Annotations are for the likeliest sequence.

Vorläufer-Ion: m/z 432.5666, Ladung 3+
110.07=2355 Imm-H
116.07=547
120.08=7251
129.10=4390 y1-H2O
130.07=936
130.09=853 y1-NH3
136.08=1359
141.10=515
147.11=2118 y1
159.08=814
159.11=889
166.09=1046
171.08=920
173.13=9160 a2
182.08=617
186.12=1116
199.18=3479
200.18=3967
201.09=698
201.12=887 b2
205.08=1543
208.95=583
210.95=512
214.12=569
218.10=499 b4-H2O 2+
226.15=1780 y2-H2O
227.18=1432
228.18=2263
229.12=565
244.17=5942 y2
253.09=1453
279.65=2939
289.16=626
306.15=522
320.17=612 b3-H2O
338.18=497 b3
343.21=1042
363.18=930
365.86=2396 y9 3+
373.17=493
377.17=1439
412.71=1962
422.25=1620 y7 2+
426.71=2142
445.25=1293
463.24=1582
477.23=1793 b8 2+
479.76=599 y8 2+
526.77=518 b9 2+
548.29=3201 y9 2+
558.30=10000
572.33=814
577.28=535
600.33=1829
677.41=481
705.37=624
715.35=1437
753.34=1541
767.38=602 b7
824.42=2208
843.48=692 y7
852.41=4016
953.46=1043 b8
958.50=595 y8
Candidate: SIHDARSWVPK (99%)
Precursor error: -0.2 ppm
Intensity explained: 37%
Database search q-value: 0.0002
Source protein: Serine/threonine-protein kinase 40 (STK40, Q8N2I9)
Protein positions: 391-401
Organism: Homo sapiens
Precursor neutral mass: 1294.678 Da
Order taken from the database: S1-I2, A5-S7

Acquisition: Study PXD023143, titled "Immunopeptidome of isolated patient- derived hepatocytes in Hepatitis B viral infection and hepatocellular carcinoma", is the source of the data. The specimen is from Homo sapiens. Conditions of this sample: extract: HLA-I bound peptides (immunoprecipitation). Enzyme: none (no digestion step). The instrument in this experiment was Orbitrap Fusion Lumos; ions were fragmented by HCD.